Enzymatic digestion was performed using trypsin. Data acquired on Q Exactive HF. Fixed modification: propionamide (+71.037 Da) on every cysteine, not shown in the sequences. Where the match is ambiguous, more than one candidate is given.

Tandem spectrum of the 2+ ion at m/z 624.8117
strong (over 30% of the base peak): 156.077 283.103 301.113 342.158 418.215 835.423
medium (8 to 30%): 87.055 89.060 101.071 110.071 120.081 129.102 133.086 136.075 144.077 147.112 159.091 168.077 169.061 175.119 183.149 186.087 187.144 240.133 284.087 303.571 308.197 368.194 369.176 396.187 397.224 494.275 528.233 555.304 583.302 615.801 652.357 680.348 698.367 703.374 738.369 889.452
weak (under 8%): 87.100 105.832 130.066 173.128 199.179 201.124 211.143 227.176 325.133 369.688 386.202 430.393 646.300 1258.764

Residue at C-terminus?
Histidine, symbol H.

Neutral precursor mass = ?
1247.609 Da, the result of (m/z minus 1.00728) times 2.

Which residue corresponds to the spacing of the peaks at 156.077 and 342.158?
Subtraction gives 186.081, which matches the residue mass of tryptophan (W) (186.079).

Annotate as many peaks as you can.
{"y1 +H": 156.077, "y2 +W": 342.158, "y3 +W": 528.233, "y5 +PL": 738.369, "y5 2+": 369.688, "y6 +P": 835.423, "y6 2+": 418.215, "b2 +QG": 186.087, "b3 +D": 301.113, "b2-H2O": 168.077, "b2-NH3": 169.061, "b3-H2O": 283.103, "b3-NH3": 284.087, "b4-H2O": 396.187, "b7-H2O": 703.374, "b8-H2O": 889.452, "a1": 101.071, "parent-H2O 2+": 615.801, "int(LP-CO)": 183.149, "int(LP)": 211.143, "int(LPP)": 308.197, "int(PLW)": 397.224, "int(PPLW)": 494.275, "int(PLWW)": 583.302, "Imm-H": 110.071, "Imm-W": 159.091}

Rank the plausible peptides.
QGDLPPLWWH
P(correct): 99%

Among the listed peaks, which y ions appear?
y1, y2, y3, y5 and y6.